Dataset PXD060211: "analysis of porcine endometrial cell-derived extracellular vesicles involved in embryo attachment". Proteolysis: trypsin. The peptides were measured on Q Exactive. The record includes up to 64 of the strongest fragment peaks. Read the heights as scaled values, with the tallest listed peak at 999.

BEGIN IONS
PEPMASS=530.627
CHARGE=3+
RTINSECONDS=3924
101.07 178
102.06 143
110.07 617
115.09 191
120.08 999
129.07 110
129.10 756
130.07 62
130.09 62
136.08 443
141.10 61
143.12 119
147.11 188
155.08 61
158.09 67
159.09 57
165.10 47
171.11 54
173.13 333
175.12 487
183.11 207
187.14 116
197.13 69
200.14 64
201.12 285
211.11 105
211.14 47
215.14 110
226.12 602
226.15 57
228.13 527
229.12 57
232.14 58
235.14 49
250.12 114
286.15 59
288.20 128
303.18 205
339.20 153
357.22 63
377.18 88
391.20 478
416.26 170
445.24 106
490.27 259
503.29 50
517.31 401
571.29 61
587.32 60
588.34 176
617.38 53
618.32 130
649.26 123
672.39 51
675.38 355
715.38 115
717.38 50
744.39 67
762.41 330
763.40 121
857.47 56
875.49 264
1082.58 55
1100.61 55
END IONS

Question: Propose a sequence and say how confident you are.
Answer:
1) INYVPQLSSATLAGR, 0.99

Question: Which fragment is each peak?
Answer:
mz,ion
101.07,imm Q
129.07,int. AG
136.08,imm Y
158.09,y1-NH3
173.13,int. LS-CO
175.12,y1
183.11,int. LS-H2O
187.14,int. TL-CO
197.13,int. VP
200.14,a2
201.12,int. LS
211.11,b2-NH3
215.14,int. TL
226.12,int. PQ
228.13,b2
232.14,y2
286.15,y3-NH3
303.18,y3
339.20,int. PQL
377.18,int. NYV
391.20,b3
416.26,y4
490.27,b4
517.31,y5
587.32,b5
675.38,y7
715.38,b6
744.39,y8-H2O
762.41,y8
875.49,y9
1100.61,y11